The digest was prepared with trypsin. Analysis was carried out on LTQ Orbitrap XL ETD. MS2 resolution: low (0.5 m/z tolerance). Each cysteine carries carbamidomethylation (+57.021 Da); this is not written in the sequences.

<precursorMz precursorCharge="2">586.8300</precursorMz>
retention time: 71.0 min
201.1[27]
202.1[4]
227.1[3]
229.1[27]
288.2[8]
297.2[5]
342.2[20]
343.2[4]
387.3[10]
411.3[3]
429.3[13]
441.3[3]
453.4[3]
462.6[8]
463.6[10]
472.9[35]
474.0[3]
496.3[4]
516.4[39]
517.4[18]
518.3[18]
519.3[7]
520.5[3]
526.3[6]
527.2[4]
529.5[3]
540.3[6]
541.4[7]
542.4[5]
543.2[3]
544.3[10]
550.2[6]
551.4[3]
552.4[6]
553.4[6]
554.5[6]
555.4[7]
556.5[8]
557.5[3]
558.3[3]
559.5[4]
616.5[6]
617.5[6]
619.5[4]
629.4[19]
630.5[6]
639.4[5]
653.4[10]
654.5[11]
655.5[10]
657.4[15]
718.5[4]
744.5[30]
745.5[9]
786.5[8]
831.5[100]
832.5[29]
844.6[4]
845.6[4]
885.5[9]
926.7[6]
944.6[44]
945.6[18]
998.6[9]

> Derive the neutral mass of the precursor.
1171.645 Da, found by subtracting 1.00728 from the m/z and multiplying the difference by 2.

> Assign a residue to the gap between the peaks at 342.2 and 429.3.
The residue mass of serine (S) is 87.0, which matches the gap of 87.1.

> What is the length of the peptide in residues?
It contains 10 residues.

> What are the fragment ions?
a2+	201.1
b2+	229.1
y2+	288.2
b3+	342.2
y3+	387.3
b4-H2O+	411.3
b4+	429.3
y8++	472.9
y4+	516.4
y4+ 13C	517.4
b5-H2O+	526.3
b5+	544.3
y5+	629.4
y5+ 13C	630.5
b6-H2O+	639.4
b6+	657.4
y6+	744.5
y6+ 13C	745.5
b7+	786.5
y7+	831.5
y7+ 13C	832.5
b8+	885.5
y8+	944.6
y8+ 13C	945.6
b9+	998.6

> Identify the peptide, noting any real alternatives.
DLLSDIEVLR
Posterior probability: 99%

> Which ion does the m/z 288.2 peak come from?
m/z 288.2 is y2+: the last 2 residues (LR), charge 1+.